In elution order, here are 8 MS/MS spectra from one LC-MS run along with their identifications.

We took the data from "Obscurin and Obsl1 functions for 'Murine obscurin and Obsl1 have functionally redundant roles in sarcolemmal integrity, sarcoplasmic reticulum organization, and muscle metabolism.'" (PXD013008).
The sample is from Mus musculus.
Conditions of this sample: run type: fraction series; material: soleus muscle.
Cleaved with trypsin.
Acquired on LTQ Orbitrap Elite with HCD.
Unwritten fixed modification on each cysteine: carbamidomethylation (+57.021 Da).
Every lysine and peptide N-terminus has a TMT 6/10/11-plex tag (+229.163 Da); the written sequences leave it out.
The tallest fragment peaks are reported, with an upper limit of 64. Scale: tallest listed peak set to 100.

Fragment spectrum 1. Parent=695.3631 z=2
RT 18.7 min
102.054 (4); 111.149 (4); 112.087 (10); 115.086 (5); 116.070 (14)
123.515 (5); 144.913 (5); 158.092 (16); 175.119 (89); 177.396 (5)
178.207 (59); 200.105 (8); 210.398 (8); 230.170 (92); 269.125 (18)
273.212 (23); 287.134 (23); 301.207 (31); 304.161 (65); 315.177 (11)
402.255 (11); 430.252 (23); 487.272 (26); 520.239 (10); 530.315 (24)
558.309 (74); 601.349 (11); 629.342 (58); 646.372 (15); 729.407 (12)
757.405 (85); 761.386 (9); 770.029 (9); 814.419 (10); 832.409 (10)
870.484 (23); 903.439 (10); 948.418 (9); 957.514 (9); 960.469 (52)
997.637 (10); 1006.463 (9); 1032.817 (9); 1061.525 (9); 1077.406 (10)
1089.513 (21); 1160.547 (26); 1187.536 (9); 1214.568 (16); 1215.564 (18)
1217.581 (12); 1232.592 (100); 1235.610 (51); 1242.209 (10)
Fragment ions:
imm(E): 102.054
imm(R-NH3): 112.087
y1-NH3+: 158.092
y1+: 175.119
cleaved tag: 230.170
a1+: 273.212
y2-NH3+: 287.134
b1+: 301.207
y2+: 304.161
a2+: 402.255
b2+: 430.252
b3+: 487.272
y4+: 520.239
a4+: 530.315
b4+: 558.309
a5+: 601.349
b5+: 629.342
a6+: 729.407
b6+: 757.405
y6+: 761.386
y7-H2O+: 814.419
y7+: 832.409
b7+: 870.484
y8+: 903.439
b8+: 957.514
y9+: 960.469
y10+: 1089.513
Putative peptide: AEGAAQLSEER (99%)
Modified residues: only the fixed ones
Precursor error: +1.3 ppm
Backbone bonds with an ion: 10 of 10
Organism: Mus musculus

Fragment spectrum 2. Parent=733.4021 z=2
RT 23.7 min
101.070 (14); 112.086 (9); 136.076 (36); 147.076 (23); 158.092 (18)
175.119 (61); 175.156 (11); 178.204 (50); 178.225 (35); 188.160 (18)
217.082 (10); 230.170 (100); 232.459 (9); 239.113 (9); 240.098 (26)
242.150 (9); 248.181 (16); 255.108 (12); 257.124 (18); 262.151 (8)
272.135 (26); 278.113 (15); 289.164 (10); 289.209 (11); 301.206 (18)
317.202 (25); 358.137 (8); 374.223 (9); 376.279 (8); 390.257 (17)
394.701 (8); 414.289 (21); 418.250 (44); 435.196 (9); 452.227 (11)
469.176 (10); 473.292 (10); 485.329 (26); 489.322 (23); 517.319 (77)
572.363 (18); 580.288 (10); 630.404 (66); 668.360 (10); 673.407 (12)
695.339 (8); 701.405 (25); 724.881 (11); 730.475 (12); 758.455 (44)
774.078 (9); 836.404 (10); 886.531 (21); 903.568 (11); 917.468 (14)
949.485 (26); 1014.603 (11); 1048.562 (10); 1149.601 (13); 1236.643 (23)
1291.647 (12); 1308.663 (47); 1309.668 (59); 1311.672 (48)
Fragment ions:
imm(Q): 101.070
imm(R-NH3): 112.086
imm(Y): 136.076
y1-NH3+: 158.092
y1+: 175.119
cleaved tag: 230.170
LQ internal: 242.150
QQ internal: 257.124
y2-NH3+: 272.135
YN internal: 278.113
y2+: 289.164
a1+: 289.209
b1+: 317.202
a2+: 390.257
b2+: 418.250
y3-NH3+: 435.196
y3+: 452.227
a3+: 489.322
b3+: 517.319
y4+: 580.288
b4+: 630.404
precursor-NH3++: 724.881
b5+: 758.455
y6+: 836.404
b6+: 886.531
y7+: 949.485
y8+: 1048.562
y9+: 1149.601
Putative peptide: STVLQQQYNR (99%)
Modified residues: only the fixed ones
Precursor error: +0.6 ppm
Backbone bonds with an ion: 9 of 9
Organism: Mus musculus

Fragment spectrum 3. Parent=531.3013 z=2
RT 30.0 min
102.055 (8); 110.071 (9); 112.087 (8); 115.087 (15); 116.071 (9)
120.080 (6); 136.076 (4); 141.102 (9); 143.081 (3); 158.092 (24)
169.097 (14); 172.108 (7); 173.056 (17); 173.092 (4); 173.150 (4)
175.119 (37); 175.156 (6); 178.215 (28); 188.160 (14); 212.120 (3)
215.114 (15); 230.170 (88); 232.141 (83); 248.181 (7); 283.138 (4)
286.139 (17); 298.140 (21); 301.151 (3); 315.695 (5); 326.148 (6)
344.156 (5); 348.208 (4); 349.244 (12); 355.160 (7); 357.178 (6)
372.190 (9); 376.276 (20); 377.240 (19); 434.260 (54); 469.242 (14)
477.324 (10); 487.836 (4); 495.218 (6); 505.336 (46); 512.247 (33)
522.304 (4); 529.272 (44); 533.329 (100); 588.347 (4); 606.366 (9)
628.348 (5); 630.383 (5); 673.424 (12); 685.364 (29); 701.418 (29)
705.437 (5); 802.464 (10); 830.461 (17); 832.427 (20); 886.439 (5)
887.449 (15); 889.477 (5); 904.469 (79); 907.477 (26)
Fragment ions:
imm(E): 102.055
imm(R-NH3): 112.087
imm(F): 120.080
PA-CO internal: 141.102
y1-NH3+: 158.092
PA internal: 169.097
y1+: 175.119
y2-NH3+: 215.114
cleaved tag: 230.170
y2+: 232.141
PAE internal: 298.140
y3-NH3+: 344.156
a1+: 349.244
PAEG internal: 355.160
b1+: 377.240
b2+: 434.260
a3+: 505.336
y5-NH3+: 512.247
y5+: 529.272
b3+: 533.329
y6+: 628.348
b4+: 630.383
a5+: 673.424
y7+: 685.364
b5+: 701.418
a6+: 802.464
b6+: 830.461
Putative peptide: FGVPAEGR (99%)
Modified residues: only the fixed ones
Precursor error: +1.1 ppm
Backbone bonds with an ion: 7 of 7
Organism: Mus musculus

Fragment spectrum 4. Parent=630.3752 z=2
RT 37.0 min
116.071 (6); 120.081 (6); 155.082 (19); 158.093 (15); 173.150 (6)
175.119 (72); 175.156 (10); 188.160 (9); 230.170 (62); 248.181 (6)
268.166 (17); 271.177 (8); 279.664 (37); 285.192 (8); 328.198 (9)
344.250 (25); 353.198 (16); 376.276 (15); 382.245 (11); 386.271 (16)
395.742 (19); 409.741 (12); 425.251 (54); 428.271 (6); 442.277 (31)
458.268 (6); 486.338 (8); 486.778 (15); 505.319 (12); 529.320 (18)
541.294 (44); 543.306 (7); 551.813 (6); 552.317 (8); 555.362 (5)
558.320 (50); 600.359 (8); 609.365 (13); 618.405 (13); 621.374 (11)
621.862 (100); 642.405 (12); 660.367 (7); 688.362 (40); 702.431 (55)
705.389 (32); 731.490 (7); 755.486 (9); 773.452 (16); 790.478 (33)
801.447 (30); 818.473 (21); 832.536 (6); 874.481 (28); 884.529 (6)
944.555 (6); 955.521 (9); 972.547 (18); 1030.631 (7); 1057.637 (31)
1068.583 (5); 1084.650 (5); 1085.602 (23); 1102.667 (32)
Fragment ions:
imm(F): 120.081
PG internal: 155.082
y1-NH3+: 158.093
y1+: 175.119
cleaved tag: 230.170
IPG internal: 268.166
y2-NH3+: 271.177
y3-NH3+: 328.198
b4++: 353.198
b1+: 386.271
b5++: 409.741
y4-NH3+: 425.251
y4+: 442.277
b6++: 458.268
b7++: 486.778
b3-NH3+: 541.294
y5+: 555.362
b3+: 558.320
precursor-H2O++: 621.374
precursor-NH3++: 621.862
b4-NH3+: 688.362
y6+: 702.431
b4+: 705.389
a5+: 790.478
b5-NH3+: 801.447
b5+: 818.473
y8+: 874.481
a7+: 944.555
b7-NH3+: 955.521
b7+: 972.547
Putative peptide: RGDFIPGLR (99%)
Modified residues: only the fixed ones
Precursor error: +0.8 ppm
Backbone bonds with an ion: 7 of 8
Organism: Mus musculus

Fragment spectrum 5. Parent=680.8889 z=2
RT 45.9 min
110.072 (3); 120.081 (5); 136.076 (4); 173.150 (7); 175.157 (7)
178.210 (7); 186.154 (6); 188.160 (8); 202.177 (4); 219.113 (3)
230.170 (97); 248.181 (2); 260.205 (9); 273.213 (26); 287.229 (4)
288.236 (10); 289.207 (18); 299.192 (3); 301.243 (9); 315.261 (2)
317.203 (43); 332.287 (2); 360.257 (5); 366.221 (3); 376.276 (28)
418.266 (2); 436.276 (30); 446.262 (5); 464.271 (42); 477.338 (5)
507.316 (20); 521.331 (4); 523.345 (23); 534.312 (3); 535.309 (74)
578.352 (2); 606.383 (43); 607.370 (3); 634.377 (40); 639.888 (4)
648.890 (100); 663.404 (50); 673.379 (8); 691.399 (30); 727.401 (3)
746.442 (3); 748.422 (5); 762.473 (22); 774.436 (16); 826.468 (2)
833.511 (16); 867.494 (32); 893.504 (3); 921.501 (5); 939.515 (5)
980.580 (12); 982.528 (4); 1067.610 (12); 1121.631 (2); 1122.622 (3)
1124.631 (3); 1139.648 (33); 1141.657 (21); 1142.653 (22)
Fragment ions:
imm(F): 120.081
cleaved tag: 230.170
a1+: 289.207
b1+: 317.203
y1+: 376.276
a2+: 436.276
b2-H2O+: 446.262
b2+: 464.271
a3+: 507.316
y2+: 523.345
b3+: 535.309
a4+: 606.383
b4+: 634.377
precursor-CH4SO++: 648.890
a5+: 663.404
b5+: 691.399
y4+: 727.401
y5-CH4SO+: 762.473
b6-CH4SO+: 774.436
y5+: 826.468
y6-CH4SO+: 833.511
b7-CH4SO+: 921.501
y7-CH4SO+: 980.580
Putative peptide: SFAVGM(ox)FK (99%)
Modified residues: oxidation on M6
Precursor error: +0.4 ppm
Backbone bonds with an ion: 7 of 7
Organism: Mus musculus

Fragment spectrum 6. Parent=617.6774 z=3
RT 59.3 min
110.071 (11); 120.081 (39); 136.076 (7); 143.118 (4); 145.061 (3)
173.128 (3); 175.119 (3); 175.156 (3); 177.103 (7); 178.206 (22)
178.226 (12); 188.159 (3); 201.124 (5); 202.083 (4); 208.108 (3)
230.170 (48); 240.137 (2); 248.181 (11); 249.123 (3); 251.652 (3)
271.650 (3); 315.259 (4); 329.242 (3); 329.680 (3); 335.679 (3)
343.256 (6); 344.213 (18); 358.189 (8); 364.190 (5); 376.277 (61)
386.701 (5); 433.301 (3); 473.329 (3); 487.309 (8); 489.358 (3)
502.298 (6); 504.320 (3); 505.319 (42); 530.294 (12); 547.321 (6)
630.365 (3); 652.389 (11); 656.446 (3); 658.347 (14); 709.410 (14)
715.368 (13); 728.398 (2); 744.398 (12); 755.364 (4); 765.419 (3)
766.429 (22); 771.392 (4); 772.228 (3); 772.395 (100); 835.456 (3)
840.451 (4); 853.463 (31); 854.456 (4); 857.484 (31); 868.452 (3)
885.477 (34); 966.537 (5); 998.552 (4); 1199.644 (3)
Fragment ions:
imm(F): 120.081
SG internal: 145.061
LS-CO internal: 173.128
LS internal: 201.124
SGG internal: 202.083
cleaved tag: 230.170
b1+: 344.213
y1+: 376.277
y2-H2O+: 487.309
a2+: 502.298
y2+: 505.319
b2+: 530.294
a3+: 630.365
y3+: 652.389
b3+: 658.347
y4+: 709.410
b4+: 715.368
a5+: 744.398
b5-NH3+: 755.364
y5+: 766.429
b5+: 772.395
y6-H2O+: 835.456
y6+: 853.463
a6+: 857.484
b6-NH3+: 868.452
b6+: 885.477
y7+: 966.537
b7+: 998.552
b10+: 1199.644
Putative peptide: NWQGGILSGGFEK (99%)
Modified residues: only the fixed ones
Precursor error: +0.6 ppm
Backbone bonds with an ion: 12 of 12
Organism: Mus musculus

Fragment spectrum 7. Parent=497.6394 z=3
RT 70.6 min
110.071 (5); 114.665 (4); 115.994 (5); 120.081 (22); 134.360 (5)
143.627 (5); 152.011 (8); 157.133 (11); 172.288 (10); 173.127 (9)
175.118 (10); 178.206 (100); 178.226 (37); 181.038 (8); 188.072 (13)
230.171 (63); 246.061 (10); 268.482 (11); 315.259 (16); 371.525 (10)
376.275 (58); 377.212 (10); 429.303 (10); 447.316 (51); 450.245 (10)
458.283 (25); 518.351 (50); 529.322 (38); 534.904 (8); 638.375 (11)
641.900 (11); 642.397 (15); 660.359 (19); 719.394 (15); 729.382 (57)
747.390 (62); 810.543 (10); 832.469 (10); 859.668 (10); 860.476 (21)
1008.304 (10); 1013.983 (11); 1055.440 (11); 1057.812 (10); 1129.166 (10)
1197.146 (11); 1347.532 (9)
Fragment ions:
cleaved tag: 230.171
a1+: 315.259
y1+: 376.275
y2-H2O+: 429.303
y2+: 447.316
b2+: 458.283
y3+: 518.351
b3+: 529.322
b4+: 660.359
a5+: 719.394
b5-H2O+: 729.382
b5+: 747.390
b6+: 860.476
Putative peptide: LDAMSLLAAK (99%)
Modified residues: only the fixed ones
Precursor error: +1.3 ppm
Backbone bonds with an ion: 8 of 9
Organism: Mus musculus

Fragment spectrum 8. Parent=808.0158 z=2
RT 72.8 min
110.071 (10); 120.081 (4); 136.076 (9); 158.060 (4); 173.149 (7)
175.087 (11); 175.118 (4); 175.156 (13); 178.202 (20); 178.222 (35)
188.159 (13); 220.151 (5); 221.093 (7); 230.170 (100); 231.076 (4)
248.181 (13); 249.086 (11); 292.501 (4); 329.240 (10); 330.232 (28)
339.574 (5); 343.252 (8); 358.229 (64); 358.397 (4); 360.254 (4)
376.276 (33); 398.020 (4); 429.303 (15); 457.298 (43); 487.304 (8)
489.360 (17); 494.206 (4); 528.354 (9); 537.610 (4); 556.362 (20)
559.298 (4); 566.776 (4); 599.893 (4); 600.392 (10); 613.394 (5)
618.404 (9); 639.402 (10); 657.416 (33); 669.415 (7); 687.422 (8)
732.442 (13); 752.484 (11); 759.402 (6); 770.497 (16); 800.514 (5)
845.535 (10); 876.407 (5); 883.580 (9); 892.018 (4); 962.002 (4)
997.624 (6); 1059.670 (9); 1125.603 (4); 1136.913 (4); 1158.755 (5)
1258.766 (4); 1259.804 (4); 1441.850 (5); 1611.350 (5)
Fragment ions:
cleaved tag: 230.170
a1+: 330.232
b1+: 358.229
y1+: 376.276
a2+: 429.303
b2+: 457.298
y2+: 489.360
b3+: 556.362
y3-H2O+: 600.392
y3+: 618.404
b4-H2O+: 639.402
b4+: 657.416
y4+: 732.442
b5-H2O+: 752.484
b5+: 770.497
y5+: 845.535
b6+: 883.580
b7+: 997.624
y7+: 1059.670
Putative peptide: QVVTLLNELK (99%)
Modified residues: only the fixed ones
Precursor error: +3.0 ppm
Backbone bonds with an ion: 9 of 9